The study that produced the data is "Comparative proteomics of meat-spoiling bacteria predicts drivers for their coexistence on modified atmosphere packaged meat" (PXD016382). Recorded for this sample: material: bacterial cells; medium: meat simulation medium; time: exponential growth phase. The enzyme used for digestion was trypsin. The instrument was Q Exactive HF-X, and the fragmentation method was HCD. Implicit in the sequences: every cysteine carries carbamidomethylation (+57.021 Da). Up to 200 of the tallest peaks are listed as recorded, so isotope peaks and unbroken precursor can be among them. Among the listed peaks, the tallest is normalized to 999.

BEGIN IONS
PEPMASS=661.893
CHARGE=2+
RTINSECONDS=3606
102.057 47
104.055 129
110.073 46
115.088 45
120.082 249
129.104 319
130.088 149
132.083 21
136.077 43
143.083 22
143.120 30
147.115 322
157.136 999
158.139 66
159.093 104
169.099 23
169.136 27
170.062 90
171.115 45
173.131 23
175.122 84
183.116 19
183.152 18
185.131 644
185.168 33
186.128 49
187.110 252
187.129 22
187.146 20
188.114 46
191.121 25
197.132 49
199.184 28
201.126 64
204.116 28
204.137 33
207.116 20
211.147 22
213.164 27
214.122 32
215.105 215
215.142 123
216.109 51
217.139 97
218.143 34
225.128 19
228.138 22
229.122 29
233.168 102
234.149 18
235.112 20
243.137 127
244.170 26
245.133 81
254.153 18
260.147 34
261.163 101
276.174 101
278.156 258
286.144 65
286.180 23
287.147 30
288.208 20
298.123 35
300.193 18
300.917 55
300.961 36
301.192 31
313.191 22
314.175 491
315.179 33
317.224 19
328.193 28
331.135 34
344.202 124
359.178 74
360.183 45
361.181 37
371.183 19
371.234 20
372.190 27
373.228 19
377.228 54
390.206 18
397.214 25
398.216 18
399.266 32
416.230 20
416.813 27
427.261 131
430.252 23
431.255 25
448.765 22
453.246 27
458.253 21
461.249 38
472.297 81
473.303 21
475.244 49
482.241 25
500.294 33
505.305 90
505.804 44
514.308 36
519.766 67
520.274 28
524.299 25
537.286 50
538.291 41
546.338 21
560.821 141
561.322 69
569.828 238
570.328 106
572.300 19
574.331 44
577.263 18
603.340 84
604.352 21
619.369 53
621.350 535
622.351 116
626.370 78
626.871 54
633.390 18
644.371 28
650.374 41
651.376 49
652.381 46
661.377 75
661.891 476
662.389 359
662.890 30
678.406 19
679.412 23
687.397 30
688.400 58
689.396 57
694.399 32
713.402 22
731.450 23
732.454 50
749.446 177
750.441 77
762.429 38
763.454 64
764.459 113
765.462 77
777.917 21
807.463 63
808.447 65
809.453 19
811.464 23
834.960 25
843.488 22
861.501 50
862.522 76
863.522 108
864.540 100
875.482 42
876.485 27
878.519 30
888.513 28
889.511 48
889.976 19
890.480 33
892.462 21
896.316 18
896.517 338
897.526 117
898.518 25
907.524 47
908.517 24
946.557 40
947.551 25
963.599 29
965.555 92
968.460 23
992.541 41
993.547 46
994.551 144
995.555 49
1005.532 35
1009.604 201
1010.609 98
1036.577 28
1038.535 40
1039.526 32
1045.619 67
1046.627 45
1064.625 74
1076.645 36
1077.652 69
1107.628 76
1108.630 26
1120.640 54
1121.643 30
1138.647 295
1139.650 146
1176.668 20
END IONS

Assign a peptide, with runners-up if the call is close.
AIELFKPFVMK
Conf.: very high, 99%

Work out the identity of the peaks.
157.136 -> a2, 185.131 -> b2, 621.350 -> y5, 314.175 -> b3, 661.891 -> p++, 662.389 -> p++ isotope, 896.517 -> y7, 147.115 -> y1, 129.104 -> y1-H2O, 1138.647 -> y9, 278.156 -> y2, 120.082 -> immonium F, 569.828 -> y9++, 1009.604 -> y8, 749.446 -> y6, 130.088 -> y1-NH3, 1139.650 -> y9 isotope, 560.821 -> y9-H2O++, 427.261 -> b4, 104.055 -> immonium M, 243.137 -> internal-IE, 344.202 -> internal-PFV, 215.142 -> internal-IE-CO, 897.526 -> y7 isotope, 622.351 -> y5 isotope, 570.328 -> y9++ isotope, 233.168 -> internal-LF-CO, 276.174 -> internal-FK, 261.163 -> internal-LF, 1010.609 -> y8 isotope, 505.305 -> y8++, 472.297 -> internal-KPFV, 245.133 -> internal-PF, 626.370 -> y10++, 561.322 -> y9-H2O++ isotope, 1045.619 -> b9, 158.139 -> a2 isotope, 626.871 -> y10++ isotope, 377.228 -> y3, 1120.640 -> y9-H2O, 475.244 -> internal-PFVM, 102.057 -> immonium E, 1046.627 -> b9 isotope, 574.331 -> b5, 505.804 -> y8++ isotope, 946.557 -> b8, 514.308 -> b9-H2O++, 260.147 -> y2-H2O, 315.179 -> b3 isotope, 399.266 -> a4, 662.890 -> p++ 2nd isotope, 1121.643 -> y9-H2O isotope, 524.299 -> y4, 286.180 -> a3, 448.765 -> y7++, 473.303 -> internal-KPFV isotope, 546.338 -> a5, 1176.668 -> b10, 225.128 -> internal-IE-H2O, 373.228 -> internal-FKP, 390.206 -> internal-ELF

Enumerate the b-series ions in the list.
b2, b3, b4, b5, b8, b9 and b10.